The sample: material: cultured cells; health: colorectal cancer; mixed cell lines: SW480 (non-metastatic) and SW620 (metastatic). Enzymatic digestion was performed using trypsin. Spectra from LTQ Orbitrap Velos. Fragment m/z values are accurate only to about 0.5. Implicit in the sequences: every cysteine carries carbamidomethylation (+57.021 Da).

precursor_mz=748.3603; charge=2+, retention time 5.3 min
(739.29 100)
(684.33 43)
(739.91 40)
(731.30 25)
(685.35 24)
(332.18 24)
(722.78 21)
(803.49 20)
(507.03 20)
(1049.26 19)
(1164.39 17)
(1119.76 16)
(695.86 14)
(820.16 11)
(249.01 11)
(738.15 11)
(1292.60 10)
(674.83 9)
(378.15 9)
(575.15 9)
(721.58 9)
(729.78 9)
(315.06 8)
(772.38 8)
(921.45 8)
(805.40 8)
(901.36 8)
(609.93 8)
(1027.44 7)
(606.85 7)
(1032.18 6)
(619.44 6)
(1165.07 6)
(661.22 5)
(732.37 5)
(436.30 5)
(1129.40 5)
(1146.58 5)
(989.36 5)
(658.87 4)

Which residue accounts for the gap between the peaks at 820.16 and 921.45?
A difference of 101.29 is observed; it matches threonine (T), residue mass 101.05.

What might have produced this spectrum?
[Gln->pyro-Glu]-QHEEANKTKDQGK
Conf.: high, 90%

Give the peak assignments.
249.01 -> b2 | 315.06 -> y3-NH3 | 332.18 -> y3 | 378.15 -> b3 | 507.03 -> b4 | 575.15 -> y5 | 739.29 -> p-H2O++ | 820.16 -> b7 | 901.36 -> y8-NH3 | 921.45 -> b8 | 989.36 -> y9 | 1032.18 -> b9-NH3 | 1049.26 -> b9 | 1146.58 -> b10-H2O | 1164.39 -> b10 | 1292.60 -> b11

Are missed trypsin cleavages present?
The chain stayed uncut after K7 and K9, which makes 2.

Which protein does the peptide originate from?
PC4 and SFRS1-interacting protein (PSIP1, O75475), residues 449 to 461.

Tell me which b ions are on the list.
b2, b3, b4, b7, b8, b9, b10 and b11.

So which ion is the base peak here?
m/z 739.29, ion p-H2O++, the whole peptide after loss of water.